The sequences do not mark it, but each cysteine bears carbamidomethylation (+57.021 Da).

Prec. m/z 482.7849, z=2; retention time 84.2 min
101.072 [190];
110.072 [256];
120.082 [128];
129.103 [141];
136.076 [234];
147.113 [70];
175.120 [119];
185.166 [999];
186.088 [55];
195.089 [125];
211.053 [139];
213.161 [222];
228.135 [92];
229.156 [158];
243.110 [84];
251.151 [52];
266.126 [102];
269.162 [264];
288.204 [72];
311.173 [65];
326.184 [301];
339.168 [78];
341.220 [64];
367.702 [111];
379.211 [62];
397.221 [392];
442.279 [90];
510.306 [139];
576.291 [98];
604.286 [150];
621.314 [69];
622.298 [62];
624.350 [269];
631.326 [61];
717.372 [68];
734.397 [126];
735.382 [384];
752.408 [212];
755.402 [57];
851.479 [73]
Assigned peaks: {"y2 +HL": 269.162, "y3 +G": 326.184, "y4 +A": 397.221, "y5 +I": 510.306, "y6 +N": 624.350, "y7 +Q": 752.408, "y8 +V": 851.479, "b2 +LV": 213.161, "b3 +Q": 341.220, "y2-H2O": 251.151, "y4-H2O": 379.211, "y7-NH3": 735.382, "a2": 185.166, "GH internal": 195.089, "VQ internal": 228.135, "QN internal": 243.110, "AGH internal": 266.126, "imm Q": 101.072, "imm H": 110.072}
Peptide candidates:
1. LVQNIAGHL (99%)
Molecular formula: C43H73N13O12; Precursor mass error: +5.3 ppm; Matched intensity: 67%; Backbone bonds with an ion: 7 of 8; Species: Drosophila melanogaster; Measured neutral mass: 963.555 Da

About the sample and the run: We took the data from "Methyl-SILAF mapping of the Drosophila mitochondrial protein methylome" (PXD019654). Organism: Drosophila melanogaster. The peptides result from digestion with trypsin. Precursor fragmentation: HCD.